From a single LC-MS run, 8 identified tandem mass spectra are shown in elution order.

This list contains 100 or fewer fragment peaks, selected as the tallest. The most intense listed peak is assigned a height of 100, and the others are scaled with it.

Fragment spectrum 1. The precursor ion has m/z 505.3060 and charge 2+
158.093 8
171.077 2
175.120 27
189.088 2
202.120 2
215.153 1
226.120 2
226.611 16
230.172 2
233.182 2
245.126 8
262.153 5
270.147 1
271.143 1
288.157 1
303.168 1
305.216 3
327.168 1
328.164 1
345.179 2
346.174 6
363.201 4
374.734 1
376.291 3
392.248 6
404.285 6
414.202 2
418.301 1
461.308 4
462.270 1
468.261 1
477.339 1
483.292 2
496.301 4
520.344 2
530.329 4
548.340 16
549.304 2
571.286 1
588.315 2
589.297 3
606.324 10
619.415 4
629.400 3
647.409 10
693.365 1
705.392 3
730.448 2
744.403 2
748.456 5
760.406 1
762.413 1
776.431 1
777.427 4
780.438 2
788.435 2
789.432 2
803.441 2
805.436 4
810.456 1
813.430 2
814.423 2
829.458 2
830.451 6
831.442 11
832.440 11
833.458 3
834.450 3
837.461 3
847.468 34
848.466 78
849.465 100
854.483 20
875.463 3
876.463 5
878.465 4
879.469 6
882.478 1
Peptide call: (+304.21)-VGSVTSR (0.99)
Molecular formula: C36[13C]7H77N11[15N]2O14
Mass error: +8.5 ppm
Taxon: Mus musculus
Marked peaks: 175.120 y1+; 262.153 y2+; 363.201 y3+; 462.270 y4+; 549.304 y5+; 606.324 y6+; 404.285 b1+; 461.308 b2+; 548.340 b3+; 647.409 b4+; 748.456 b5+; 158.093 y1-NH3+; 245.126 y2-NH3+; 346.174 y3-NH3+; 588.315 y6-H2O+; 589.297 y6-NH3+; 530.329 b3-H2O+; 629.400 b4-H2O+; 730.448 b5-H2O+; 376.291 a1+; 520.344 a3+; 619.415 a4+; 496.301 parent-H2O++; 270.147 SVT-H2O internal; 288.157 SVT internal; 345.179 GSVT internal; 305.216 intact tag

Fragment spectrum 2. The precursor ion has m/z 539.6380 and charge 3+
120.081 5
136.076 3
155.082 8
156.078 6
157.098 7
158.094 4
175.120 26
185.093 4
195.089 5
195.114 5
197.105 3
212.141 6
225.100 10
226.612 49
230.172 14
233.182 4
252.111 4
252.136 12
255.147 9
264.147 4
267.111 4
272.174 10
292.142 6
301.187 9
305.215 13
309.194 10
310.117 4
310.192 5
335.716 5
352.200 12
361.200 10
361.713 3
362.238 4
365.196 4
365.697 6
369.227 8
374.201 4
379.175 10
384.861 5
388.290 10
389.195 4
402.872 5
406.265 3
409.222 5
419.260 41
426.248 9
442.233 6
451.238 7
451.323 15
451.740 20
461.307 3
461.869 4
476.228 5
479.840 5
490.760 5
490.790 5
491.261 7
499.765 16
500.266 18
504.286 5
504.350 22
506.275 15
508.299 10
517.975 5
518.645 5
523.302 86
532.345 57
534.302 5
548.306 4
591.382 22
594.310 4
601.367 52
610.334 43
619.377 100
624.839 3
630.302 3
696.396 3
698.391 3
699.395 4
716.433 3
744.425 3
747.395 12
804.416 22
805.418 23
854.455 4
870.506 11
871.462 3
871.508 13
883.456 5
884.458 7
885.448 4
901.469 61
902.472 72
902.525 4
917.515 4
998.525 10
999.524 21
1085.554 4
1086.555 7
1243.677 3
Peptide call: (+304.21)-GGLSPPGHSPGPPR (0.99)
Molecular formula: C65[13C]7H114N20[15N]2O20
Mass error: +10.3 ppm
Taxon: Mus musculus
Marked peaks: 175.120 y1+; 272.174 y2+; 369.227 y3+; 426.248 y4+; 523.302 y5+; 610.334 y6+; 747.395 y7+; 374.201 y7++; 804.416 y8+; 901.469 y9+; 451.238 y9++; 998.525 y10+; 499.765 y10++; 1085.554 y11+; 362.238 b1+; 419.260 b2+; 532.345 b3+; 619.377 b4+; 716.433 b5+; 870.506 b7+; 504.286 b8++; 624.839 b11++; 158.094 y1-NH3+; 255.147 y2-NH3+; 352.200 y3-NH3+; 409.222 y4-NH3+; 506.275 y5-NH3+; 365.196 y7-H2O++; 883.456 y9-H2O+; 442.233 y9-H2O++; 490.760 y10-H2O++; 601.367 b4-H2O+; 504.350 a3+; 591.382 a4+; 155.082 PG internal; 157.098 SP-CO internal; 185.093 SP internal; 195.089 GH internal; 195.114 PP internal; 197.105 HS-CO internal; 225.100 HS internal; 252.136 PPG internal; 292.142 PGH internal; 379.175 PGHS internal; 389.195 PPGH internal; 476.228 PPGHS internal; 305.215 intact tag; 500.266 y10++ isotope; 805.418 y8+ isotope

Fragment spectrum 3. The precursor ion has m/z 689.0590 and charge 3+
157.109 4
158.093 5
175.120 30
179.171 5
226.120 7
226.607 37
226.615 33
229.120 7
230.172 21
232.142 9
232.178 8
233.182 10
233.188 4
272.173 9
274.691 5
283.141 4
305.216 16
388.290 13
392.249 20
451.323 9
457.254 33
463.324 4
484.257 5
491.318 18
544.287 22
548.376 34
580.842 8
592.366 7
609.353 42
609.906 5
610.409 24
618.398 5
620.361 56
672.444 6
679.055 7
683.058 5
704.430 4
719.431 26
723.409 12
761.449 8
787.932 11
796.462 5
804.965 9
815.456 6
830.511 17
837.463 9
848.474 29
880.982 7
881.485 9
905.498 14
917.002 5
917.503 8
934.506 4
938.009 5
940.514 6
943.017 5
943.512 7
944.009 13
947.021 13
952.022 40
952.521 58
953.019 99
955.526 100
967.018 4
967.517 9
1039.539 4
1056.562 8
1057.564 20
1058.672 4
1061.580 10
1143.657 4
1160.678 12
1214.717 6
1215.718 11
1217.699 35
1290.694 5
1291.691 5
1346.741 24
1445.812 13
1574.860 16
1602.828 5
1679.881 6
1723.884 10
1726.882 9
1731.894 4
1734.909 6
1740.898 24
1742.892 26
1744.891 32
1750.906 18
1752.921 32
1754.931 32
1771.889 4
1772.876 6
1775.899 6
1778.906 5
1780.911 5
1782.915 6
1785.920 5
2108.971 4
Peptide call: (+304.21)-SVEVEGPSK(+304.21)SPQGR (0.99)
Molecular formula: C76[13C]14H151N21[15N]4O29
Mass error: +4.4 ppm
Taxon: Mus musculus
Marked peaks: 175.120 y1+; 232.142 y2+; 457.254 y4+; 544.287 y5+; 1160.678 y8+; 580.842 y8++; 1217.699 y9+; 609.353 y9++; 1346.741 y10+; 1445.812 y11+; 723.409 y11++; 1574.860 y12+; 787.932 y12++; 837.463 y13++; 392.249 b1+; 491.318 b2+; 620.361 b3+; 719.431 b4+; 848.474 b5+; 905.498 b6+; 761.449 b9++; 804.965 b10++; 157.109 y1-H2O+; 158.093 y1-NH3+; 1143.657 y8-NH3+; 463.324 a2+; 592.366 a3+; 683.058 parent-H2O+++; 283.141 PQG internal; 704.430 PSK(+304.21)S internal; 305.216 intact tag

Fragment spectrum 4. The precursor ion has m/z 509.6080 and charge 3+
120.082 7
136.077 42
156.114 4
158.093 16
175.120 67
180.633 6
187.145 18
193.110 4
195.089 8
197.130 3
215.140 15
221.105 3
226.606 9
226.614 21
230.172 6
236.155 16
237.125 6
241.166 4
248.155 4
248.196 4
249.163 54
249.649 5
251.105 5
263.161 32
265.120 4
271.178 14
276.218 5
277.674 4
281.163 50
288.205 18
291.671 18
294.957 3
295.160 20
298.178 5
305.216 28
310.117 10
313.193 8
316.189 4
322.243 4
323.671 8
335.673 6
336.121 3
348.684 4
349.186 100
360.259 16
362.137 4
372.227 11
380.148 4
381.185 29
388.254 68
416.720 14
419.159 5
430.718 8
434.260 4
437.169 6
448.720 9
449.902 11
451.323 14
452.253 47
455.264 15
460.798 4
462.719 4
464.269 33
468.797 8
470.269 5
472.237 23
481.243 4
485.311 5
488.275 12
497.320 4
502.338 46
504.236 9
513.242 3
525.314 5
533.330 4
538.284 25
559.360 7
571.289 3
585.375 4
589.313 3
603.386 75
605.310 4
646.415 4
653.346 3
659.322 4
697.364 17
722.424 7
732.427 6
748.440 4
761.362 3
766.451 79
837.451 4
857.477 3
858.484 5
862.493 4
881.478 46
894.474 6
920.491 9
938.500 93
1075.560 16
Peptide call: (+304.21)-M(+15.99)HGDYTLTLR (0.99)
Molecular formula: C60[13C]7H108N16[15N]2O20S
Mass error: +9.0 ppm
Taxon: Mus musculus
Marked peaks: 175.120 y1+; 288.205 y2+; 502.338 y4+; 603.386 y5+; 766.451 y6+; 881.478 y7+; 938.500 y8+; 1075.560 y9+; 538.284 y9++; 452.253 b1+; 589.313 b2+; 295.160 b2++; 323.671 b3++; 761.362 b4+; 381.185 b4++; 462.719 b5++; 513.242 b6++; 158.093 y1-NH3+; 271.178 y2-NH3+; 372.227 y3-NH3+; 485.311 y4-NH3+; 585.375 y5-H2O+; 748.440 y6-H2O+; 920.491 y8-H2O+; 525.314 b2-CH4SO+; 697.364 b4-CH4SO+; 504.236 b6-H2O++; 488.275 parent-CH4SO+++; 187.145 TL-CO internal; 195.089 HG internal; 197.130 TL-H2O internal; 215.140 TL internal; 237.125 YT-CO internal; 265.120 YT internal; 298.178 TLT-H2O internal; 310.117 HGD internal; 316.189 TLT internal; 336.121 GDY internal; 362.137 DYT-H2O internal; 380.148 DYT internal; 437.169 GDYT internal; 136.077 Imm-Y; 305.216 intact tag

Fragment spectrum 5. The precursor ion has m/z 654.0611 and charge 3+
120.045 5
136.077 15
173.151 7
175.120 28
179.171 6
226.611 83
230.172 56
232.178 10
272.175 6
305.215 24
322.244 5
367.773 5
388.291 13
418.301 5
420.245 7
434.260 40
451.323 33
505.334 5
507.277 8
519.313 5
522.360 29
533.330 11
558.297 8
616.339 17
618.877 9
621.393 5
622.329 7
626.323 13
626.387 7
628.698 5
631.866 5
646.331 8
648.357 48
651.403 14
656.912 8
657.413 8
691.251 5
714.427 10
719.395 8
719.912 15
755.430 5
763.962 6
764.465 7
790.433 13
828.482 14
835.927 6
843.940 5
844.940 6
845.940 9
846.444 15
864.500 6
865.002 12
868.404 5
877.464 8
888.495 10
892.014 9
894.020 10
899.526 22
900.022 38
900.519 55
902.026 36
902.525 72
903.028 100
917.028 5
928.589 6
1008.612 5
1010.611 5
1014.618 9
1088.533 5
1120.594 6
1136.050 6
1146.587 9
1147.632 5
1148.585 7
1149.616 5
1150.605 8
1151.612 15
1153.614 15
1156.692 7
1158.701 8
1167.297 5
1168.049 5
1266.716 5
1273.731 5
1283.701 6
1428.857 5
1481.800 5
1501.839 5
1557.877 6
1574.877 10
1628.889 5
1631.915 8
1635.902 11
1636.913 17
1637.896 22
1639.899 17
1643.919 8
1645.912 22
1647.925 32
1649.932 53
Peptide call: (+304.21)-EVDAASK(+304.21)EAK(+304.21) (0.99)
Molecular formula: C67[13C]21H149N15[15N]6O27
Mass error: +8.0 ppm
Taxon: Mus musculus
Marked peaks: 451.323 y1+; 522.360 y2+; 651.403 y3+; 621.393 y6++; 656.912 y7++; 714.427 y8++; 763.962 y9++; 434.260 b1+; 533.330 b2+; 648.357 b3+; 719.395 b4+; 790.433 b5+; 877.464 b6+; 719.912 b8++; 755.430 b9++; 505.334 a2+; 305.215 intact tag; 657.413 y7++ isotope; 764.465 y9++ isotope

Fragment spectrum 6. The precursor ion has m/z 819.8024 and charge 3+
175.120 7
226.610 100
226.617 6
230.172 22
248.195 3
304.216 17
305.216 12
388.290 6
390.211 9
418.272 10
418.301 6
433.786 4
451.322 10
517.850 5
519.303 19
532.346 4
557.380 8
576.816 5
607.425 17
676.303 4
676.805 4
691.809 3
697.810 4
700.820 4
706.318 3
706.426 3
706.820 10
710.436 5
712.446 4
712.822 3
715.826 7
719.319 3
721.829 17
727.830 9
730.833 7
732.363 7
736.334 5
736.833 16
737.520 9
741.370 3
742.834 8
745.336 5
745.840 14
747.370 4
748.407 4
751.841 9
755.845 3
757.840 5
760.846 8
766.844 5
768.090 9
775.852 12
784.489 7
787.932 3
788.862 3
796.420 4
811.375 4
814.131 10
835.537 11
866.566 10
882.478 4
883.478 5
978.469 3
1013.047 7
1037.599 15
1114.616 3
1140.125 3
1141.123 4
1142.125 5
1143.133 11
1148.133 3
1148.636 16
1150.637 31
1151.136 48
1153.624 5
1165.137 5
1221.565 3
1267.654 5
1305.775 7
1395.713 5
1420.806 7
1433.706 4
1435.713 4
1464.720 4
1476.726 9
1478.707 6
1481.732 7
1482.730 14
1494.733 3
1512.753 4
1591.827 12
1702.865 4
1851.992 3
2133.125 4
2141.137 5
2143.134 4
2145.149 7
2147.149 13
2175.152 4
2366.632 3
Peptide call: (+304.21)-K(+304.21)EPVQDDSDLDRK(+304.21) (0.99)
Molecular formula: C87[13C]21H180N22[15N]6O35
Mass error: +6.6 ppm
Taxon: Mus musculus
Marked peaks: 451.322 y1+; 607.425 y2+; 304.216 y2++; 835.537 y4+; 418.272 y4++; 1037.599 y6+; 519.303 y6++; 576.816 y7++; 1267.654 y8+; 1395.713 y9+; 1591.827 y11+; 796.420 y11++; 737.520 b1+; 866.566 b2+; 433.786 b2++; 1305.775 b6+; 1420.806 b7+; 1702.865 y12-H2O+; 814.131 parent-NH3+++; 305.216 intact tag

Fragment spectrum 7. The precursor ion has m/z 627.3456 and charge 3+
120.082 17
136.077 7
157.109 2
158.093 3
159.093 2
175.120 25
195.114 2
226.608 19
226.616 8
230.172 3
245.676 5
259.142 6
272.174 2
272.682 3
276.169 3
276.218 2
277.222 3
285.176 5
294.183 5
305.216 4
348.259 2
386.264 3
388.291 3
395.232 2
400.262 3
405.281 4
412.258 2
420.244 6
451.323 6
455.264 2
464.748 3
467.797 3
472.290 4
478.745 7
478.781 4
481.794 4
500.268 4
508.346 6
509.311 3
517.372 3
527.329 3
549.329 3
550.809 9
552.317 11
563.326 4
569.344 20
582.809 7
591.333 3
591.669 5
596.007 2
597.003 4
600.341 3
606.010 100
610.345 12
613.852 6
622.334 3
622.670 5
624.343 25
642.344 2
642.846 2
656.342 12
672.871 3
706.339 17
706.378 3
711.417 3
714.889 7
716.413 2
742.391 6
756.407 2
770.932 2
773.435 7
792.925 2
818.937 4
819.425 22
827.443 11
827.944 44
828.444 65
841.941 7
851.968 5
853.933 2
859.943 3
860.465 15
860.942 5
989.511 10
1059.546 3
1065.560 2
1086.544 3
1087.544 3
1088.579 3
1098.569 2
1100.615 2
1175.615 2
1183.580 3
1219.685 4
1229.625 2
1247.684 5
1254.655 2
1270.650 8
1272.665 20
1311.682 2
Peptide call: (+304.21)-M(+15.99)RPSVESGFPPVTR (0.99)
Molecular formula: C76[13C]7H135N21[15N]2O24S
Mass error: +10.8 ppm
Taxon: Mus musculus
Marked peaks: 175.120 y1+; 276.169 y2+; 472.290 y4+; 569.344 y5+; 285.176 y5++; 716.413 y6+; 773.435 y7+; 860.465 y8+; 989.511 y9+; 1088.579 y10+; 1175.615 y11+; 1272.665 y12+; 714.889 y13++; 582.809 b8++; 1311.682 b9+; 656.342 b9++; 157.109 y1-H2O+; 158.093 y1-NH3+; 259.142 y2-NH3+; 455.264 y4-NH3+; 552.317 y5-NH3+; 756.407 y7-NH3+; 1254.655 y12-H2O+; 706.378 y13-NH3++; 591.333 b2-NH3+; 1100.615 b8-CH4SO+; 1247.684 b9-CH4SO+; 606.010 parent-CH4SO+++; 294.183 PPV internal; 395.232 PPVT internal; 120.082 Imm-F; 305.216 intact tag

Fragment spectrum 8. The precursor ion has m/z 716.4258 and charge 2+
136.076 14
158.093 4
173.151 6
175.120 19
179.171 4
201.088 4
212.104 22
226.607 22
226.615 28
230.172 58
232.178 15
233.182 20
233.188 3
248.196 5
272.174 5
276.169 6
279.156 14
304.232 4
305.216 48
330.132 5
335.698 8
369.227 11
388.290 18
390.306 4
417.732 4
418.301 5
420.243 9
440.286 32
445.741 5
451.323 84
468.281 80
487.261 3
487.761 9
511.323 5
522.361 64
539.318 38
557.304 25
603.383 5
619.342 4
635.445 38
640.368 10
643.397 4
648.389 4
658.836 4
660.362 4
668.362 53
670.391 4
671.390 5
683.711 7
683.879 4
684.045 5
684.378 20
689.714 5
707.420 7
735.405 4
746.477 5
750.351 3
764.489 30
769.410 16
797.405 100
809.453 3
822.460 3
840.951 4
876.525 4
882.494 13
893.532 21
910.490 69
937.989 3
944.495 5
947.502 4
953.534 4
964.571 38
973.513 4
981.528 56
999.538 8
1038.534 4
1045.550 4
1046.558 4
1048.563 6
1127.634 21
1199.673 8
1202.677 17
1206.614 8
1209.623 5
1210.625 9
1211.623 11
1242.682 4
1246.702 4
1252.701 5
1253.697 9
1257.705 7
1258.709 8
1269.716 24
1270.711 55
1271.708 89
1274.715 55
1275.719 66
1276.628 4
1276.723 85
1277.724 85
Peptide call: (+304.21)-YAEELAK(+304.21) (0.99)
Molecular formula: C53[13C]14H108N10[15N]4O19
Mass error: +7.3 ppm
Marked peaks: 451.323 y1+; 522.361 y2+; 635.445 y3+; 764.489 y4+; 893.532 y5+; 964.571 y6+; 468.281 b1+; 539.318 b2+; 668.362 b3+; 797.405 b4+; 910.490 b5+; 981.528 b6+; 746.477 y4-H2O+; 440.286 a1+; 511.323 a2+; 640.368 a3+; 769.410 a4+; 882.494 a5+; 953.534 a6+; 707.420 parent-H2O++; 330.132 AEE internal; 136.076 Imm-Y; 305.216 intact tag

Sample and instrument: The origin of the sample is Mus musculus. The sample: run type: fraction series; material: neocortex; fraction: basic pH fraction 64. Peptides were produced with trypsin as the protease. Note that the data were acquired on Orbitrap Exploris 480 with HCD fragmentation.